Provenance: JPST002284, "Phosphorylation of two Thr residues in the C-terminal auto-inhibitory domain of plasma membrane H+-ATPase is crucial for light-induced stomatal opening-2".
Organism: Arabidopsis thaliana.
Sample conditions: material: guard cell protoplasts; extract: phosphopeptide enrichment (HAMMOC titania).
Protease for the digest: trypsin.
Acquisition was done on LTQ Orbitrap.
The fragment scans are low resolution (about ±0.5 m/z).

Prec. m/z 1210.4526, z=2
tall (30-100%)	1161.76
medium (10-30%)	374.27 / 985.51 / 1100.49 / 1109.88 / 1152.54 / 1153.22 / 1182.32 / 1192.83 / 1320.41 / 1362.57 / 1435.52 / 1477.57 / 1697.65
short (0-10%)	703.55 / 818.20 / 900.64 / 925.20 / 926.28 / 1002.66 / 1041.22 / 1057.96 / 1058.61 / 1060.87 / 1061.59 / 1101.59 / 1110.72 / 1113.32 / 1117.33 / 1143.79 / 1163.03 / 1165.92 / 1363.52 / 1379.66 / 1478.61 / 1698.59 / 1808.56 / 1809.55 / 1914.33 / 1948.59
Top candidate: SNGYGDEGYDFDDS[Phospho]DSEIAVGK (60%); else SNGYGDEGYDFDDSDS[Phospho]EIAVGK (30%)
These differ only in where the modification sits.
Peak assignments, taking the likeliest candidate: 374.27 [y4]; 703.55 [y7]; 985.51 [y9]; 1100.49 [y10]; 1362.57 [y12]; 1477.57 [y13]; 1697.65 [y15]; 1109.88 [y20 2+]; 1320.41 [b12]; 1435.52 [b13]; 1002.66 [y10-H3PO4]; 1379.66 [y13-H3PO4]; 1808.56 [y16-H2O]; 1060.87 [y20-H3PO4 2+]; 1041.22 [b10-NH3]; 1948.59 [b18-H3PO4]; 1161.76 [prec-H3PO4 2+]; 1101.59 [y10 M+1]; 1363.52 [y12 M+1]; 1478.61 [y13 M+1]; 1698.59 [y15 M+1]; 1809.55 [y16-H2O M+1]